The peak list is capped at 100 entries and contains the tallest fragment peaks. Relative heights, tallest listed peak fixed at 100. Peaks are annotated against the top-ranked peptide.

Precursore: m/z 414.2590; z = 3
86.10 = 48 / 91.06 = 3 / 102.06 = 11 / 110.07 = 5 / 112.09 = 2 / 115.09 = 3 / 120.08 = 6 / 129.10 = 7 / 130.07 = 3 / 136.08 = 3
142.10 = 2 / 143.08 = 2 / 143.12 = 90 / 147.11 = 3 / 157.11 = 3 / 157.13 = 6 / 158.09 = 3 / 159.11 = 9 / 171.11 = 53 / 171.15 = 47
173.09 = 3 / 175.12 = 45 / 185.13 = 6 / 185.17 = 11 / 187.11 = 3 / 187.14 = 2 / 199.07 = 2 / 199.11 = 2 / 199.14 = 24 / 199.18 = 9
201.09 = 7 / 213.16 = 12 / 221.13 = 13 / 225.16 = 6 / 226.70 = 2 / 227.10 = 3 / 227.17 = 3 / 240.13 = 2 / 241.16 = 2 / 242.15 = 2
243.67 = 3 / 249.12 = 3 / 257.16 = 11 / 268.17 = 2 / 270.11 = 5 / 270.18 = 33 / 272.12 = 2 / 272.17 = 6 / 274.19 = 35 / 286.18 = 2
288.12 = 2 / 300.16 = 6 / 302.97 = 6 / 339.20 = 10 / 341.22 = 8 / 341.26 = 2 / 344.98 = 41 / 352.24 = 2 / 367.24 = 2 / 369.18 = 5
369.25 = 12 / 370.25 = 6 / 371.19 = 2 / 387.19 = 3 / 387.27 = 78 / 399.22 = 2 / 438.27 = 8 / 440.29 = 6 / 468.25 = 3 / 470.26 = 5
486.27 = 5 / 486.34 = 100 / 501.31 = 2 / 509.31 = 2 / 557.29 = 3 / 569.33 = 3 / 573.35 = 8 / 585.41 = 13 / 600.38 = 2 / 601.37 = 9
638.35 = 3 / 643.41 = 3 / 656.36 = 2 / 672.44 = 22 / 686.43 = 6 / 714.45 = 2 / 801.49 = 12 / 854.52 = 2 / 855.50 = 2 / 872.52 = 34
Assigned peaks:
ion	m/z
y1	175.12
y2	274.19
y3	387.27
y4	486.34
y4^2	243.67
y5	585.41
y6	672.44
y7	801.49
y8	872.52
b2	171.11
b3	270.18
b4	369.25
b5	440.29
b6	569.33
b7	656.36
y1-H2O	157.11
y1-NH3	158.09
y2-NH3	257.16
y3-NH3	370.25
y8-NH3	855.50
b7-H2O	638.35
a2	143.12
internal-SV-CO	159.11
internal-VV-CO	171.15
internal-AE-CO	173.09
internal-VL-CO	185.17
internal-SV	187.11
internal-VV	199.14
internal-AE	201.09
internal-VL	213.16
internal-SVV-H2O	268.17
internal-AES-H2O	270.11
internal-SVV	286.18
internal-AES	288.12
internal-VAE	300.16
internal-VAES	387.19
internal-VVAE	399.22
Imm-L/I	86.10
Imm-E	102.06
Imm-R-NH3	112.09
Ranking:
* AVVVAESVVLVR | 99%
Modified residues: none; Mass error: +0.1 ppm; Backbone bonds with an ion: 10 of 11; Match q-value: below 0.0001; Protein match: Probable cytosol aminopeptidase (pepA, Q0RFF5); Position in protein: 169-180; Organism: Frankia alni

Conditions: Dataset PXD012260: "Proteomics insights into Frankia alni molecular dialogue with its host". The sample analysed here came from Frankia alni ACN14a. Digestion: trypsin. Data acquired on Q Exactive.